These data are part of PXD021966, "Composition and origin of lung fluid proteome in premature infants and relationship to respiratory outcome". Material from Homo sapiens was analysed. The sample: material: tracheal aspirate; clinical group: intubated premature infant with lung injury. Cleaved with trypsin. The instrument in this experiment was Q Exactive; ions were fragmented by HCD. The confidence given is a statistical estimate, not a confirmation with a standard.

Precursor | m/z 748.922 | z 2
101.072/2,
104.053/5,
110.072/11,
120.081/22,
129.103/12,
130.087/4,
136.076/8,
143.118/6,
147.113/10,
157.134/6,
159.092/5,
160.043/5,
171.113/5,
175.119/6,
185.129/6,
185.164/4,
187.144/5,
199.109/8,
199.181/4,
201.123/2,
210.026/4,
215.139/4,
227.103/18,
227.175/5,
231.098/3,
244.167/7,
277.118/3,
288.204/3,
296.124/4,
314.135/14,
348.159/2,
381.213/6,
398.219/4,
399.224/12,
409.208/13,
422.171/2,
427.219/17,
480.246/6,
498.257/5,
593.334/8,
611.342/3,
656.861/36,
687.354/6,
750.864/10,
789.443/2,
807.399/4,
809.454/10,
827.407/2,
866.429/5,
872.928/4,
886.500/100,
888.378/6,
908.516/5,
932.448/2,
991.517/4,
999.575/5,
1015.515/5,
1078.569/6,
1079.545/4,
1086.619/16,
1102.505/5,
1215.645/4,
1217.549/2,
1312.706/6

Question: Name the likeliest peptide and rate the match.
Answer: IAPESIPSLEALTR
Assignment confidence: very strong
Other candidates: nothing close

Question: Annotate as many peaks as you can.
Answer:
* 157.134 = a(2)
* 175.119 = y(1)
* 185.129 = b(2)
* 187.144 = internal LT-CO
* 199.109 = internal PE-CO
* 201.123 = internal SI
* 215.139 = internal LT
* 227.103 = internal PE
* 296.124 = internal PES-H2O
* 314.135 = internal PES
* 427.219 = internal PESI
* 480.246 = b(5)-H2O
* 498.257 = b(5)
* 593.334 = b(6)-H2O
* 611.342 = b(6)
* 656.861 = y(12) 2+
* 789.443 = y(7)
* 886.500 = y(8)
* 908.516 = b(9)
* 999.575 = y(9)
* 1086.619 = y(10)
* 1215.645 = y(11)
* 1312.706 = y(12)

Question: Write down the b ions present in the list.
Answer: b2, b5, b6 and b9.

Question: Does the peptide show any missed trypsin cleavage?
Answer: There are none.